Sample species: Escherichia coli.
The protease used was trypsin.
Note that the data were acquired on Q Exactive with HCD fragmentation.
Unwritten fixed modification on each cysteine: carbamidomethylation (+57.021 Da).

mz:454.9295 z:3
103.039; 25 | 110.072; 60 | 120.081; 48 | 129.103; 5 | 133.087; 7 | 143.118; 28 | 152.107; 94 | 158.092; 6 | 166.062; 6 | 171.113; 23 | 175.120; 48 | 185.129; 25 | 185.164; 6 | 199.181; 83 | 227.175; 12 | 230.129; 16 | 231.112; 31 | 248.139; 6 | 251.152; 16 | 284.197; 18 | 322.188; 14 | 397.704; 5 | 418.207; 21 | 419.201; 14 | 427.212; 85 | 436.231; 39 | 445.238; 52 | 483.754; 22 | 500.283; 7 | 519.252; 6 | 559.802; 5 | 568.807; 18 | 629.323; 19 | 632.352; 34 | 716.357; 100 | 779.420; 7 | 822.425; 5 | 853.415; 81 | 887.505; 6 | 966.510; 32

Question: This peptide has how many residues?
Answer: Length: 11 residues.

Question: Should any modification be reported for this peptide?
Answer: Yes, record crotonylation on K9.

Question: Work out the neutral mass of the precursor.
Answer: By the relation M = (m/z − 1.00728) × 3, M is 1361.767 Da.

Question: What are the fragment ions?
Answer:
175.120 y1
500.283 y3
629.323 y4
716.357 y5
853.415 y6
427.212 y6++
966.510 y7
483.754 y7++
568.807 y9++
227.175 b2
158.092 y1-NH3
418.207 y6-H2O++
559.802 y9-H2O++
199.181 a2
143.118 AV-CO internal
171.113 AV internal
185.129 IA internal
251.152 IH internal
284.197 IAV internal
110.072 imm H

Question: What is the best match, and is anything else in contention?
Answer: {"IIAVIHSEK[+68.0262]ER": 0.99}

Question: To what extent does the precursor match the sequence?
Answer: Referenced to the computed m/z of 454.9295, the error is 0.0 ppm.

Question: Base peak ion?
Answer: The peak at m/z 716.357 is y5: the last 5 residues (SEKER), charge 1+.